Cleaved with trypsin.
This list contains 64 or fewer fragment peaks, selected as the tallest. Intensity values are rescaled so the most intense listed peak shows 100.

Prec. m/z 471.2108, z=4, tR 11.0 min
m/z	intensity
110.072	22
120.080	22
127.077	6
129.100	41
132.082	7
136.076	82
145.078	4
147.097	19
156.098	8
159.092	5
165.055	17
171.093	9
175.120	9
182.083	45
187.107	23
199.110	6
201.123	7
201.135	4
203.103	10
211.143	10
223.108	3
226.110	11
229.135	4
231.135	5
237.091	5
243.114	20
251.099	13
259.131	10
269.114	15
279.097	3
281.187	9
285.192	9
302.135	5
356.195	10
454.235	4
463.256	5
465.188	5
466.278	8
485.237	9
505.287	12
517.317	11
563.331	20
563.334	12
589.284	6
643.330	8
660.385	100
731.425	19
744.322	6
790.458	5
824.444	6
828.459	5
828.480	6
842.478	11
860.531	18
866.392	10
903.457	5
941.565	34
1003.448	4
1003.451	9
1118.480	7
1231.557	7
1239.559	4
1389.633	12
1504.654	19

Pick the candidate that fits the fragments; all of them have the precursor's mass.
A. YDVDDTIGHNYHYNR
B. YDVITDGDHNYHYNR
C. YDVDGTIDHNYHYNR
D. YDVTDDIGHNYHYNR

Choose C, YDVDGTIDHNYHYNR. In terms of matched b and y ions, the counts are 7 for A, 7 for B, 9 for C and 6 for D.

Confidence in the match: 0.99
Peak labels:
136.076 → immonium Y
110.072 → immonium H
1504.654 → y12+
251.099 → a2+
1389.633 → y11+
866.392 → y6+
175.120 → y1+
1231.557 → y9+
1118.480 → y8+
589.284 → y4+
744.322 → y12-NH3++
1003.448 → y7+
279.097 → b2+